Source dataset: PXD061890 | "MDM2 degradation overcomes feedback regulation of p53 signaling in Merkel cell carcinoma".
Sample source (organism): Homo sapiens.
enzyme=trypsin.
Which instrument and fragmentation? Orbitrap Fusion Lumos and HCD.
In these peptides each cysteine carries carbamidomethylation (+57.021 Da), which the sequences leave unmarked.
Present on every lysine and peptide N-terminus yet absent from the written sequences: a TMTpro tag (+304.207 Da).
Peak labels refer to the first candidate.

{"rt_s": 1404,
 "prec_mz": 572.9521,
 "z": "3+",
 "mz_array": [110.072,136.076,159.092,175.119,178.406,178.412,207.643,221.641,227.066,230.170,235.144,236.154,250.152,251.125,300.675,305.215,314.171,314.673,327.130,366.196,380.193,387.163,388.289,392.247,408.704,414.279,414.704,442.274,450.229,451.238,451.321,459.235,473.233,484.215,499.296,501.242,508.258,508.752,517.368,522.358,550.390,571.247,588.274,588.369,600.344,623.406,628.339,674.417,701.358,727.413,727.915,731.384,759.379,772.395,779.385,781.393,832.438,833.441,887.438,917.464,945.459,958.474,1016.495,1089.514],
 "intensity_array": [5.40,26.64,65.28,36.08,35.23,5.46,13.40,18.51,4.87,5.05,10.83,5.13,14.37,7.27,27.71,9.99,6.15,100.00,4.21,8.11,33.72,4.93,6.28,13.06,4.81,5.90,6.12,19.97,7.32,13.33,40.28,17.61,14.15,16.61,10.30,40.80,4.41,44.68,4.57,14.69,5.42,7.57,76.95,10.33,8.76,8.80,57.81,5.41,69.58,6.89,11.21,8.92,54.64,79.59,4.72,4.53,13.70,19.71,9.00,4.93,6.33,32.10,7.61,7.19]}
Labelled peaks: 110.07 imm H | 159.09 imm W | 175.12 y1 | 221.64 b1²⁺ | 250.15 b2²⁺ | 251.13 y4²⁺ | 305.22 cleaved tag | 314.67 b3²⁺ | 327.13 internal-PND | 380.19 b4²⁺ | 387.16 y3-NH3 | 414.28 a1 | 442.27 b1 | 473.23 b5²⁺ | 484.22 y4-NH3 | 499.30 b2 | 501.24 y4 | 508.75 b6²⁺ | 571.25 y5-NH3 | 588.27 y5 | 600.34 a3 | 628.34 b3 | 701.36 y6 | 731.38 a4 | 759.38 b4 | 772.40 y7 | 917.46 a5 | 945.46 b5 | 958.47 y8 | 1016.50 b6 | 1089.51 y9
Suggested sequence: HGEMWAISPNDR
Assignment confidence: high, 99%
Could also be: none close
Calculated monoisotopic mass: 1715.8374 Da
Matched intensity: 70%
Cleavages seen: 9 of 11
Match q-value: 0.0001
Protein match: Erbin (ERBIN, Q96RT1)
Residues: 1053-1064
Taxon: Homo sapiens
Precursor neutral mass: 1715.834 Da